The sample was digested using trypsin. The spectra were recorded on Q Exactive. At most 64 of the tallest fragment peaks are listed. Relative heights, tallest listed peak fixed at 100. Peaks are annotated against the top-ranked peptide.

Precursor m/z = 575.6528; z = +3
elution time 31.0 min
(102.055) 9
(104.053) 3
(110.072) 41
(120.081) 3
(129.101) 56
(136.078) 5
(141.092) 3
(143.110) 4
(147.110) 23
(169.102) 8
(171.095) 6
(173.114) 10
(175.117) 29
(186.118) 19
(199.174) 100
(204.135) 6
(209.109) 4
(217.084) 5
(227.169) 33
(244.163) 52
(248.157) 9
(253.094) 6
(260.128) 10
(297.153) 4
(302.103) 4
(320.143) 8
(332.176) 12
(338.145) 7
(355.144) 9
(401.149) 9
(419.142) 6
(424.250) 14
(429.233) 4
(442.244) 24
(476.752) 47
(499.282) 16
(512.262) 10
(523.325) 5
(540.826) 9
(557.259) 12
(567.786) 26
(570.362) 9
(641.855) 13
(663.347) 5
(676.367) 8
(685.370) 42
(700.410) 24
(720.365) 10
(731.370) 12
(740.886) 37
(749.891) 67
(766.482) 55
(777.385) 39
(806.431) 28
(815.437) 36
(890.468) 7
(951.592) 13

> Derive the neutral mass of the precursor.
By the relation M = (m/z − 1.00728) × 3, M is 1723.937 Da.

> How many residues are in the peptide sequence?
Peptide length = 16 residues.

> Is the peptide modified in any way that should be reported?
No modifications to list.

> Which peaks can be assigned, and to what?
244.163 -> y2 +PK, 570.362 -> y5 +KPT, 766.482 -> y7 +PV, 951.592 -> y9 +GK, 540.826 -> y10^2+ +E, 641.855 -> y12^2+ +SD, 685.370 -> y13^2+ +S, 749.891 -> y14^2+ +E, 806.431 -> y15^2+ +L, 129.101 -> y1-H2O, 424.250 -> y4-H2O, 676.367 -> y13-H2O^2+, 740.886 -> y14-H2O^2+, 419.142 -> int ESSD, 523.325 -> int PVKPT, 102.055 -> imm. E

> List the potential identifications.
LLESSDEGKPVKPTPK
Reliability: confident, 99%
Competing matches: n/a

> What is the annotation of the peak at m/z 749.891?
m/z 749.891 is y14^2+: the last 14 residues (ESSDEGKPVKPTPK), charge 2+.